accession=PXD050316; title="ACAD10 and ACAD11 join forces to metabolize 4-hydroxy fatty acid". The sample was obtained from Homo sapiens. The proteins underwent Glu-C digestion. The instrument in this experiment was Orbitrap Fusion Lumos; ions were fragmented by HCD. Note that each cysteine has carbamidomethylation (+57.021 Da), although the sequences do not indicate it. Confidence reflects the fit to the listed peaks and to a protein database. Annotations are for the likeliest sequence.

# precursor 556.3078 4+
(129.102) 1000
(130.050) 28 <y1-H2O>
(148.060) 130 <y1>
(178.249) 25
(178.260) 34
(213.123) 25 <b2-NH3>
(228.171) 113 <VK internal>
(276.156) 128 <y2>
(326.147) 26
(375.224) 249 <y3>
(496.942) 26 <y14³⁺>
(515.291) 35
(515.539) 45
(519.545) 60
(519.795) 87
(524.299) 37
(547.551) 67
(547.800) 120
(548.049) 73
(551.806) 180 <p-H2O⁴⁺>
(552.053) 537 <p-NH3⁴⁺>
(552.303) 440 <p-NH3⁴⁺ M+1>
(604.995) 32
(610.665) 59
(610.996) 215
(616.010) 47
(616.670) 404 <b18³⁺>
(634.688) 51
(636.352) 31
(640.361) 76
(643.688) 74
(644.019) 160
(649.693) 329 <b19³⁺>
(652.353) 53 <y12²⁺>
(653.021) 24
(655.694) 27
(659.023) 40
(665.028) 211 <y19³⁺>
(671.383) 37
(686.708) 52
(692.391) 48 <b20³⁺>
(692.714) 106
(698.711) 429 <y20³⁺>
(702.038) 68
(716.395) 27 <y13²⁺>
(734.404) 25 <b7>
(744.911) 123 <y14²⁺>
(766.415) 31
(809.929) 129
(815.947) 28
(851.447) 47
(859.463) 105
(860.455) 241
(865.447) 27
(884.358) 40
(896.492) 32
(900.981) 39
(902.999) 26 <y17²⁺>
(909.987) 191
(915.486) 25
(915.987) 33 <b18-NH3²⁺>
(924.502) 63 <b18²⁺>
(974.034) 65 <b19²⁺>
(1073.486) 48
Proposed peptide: KTSTTSKGKAKRDKASGDVKE
Confidence: very likely, 90%
Modified residues: none | Chemical formula: C91H164N30O34 | Share of listed intensity explained: 50% | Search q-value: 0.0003 | Species: Homo sapiens | Observed mass: 2221.202 Da | Stretches of unproven order: S3-T4, T5-K7, A10-D18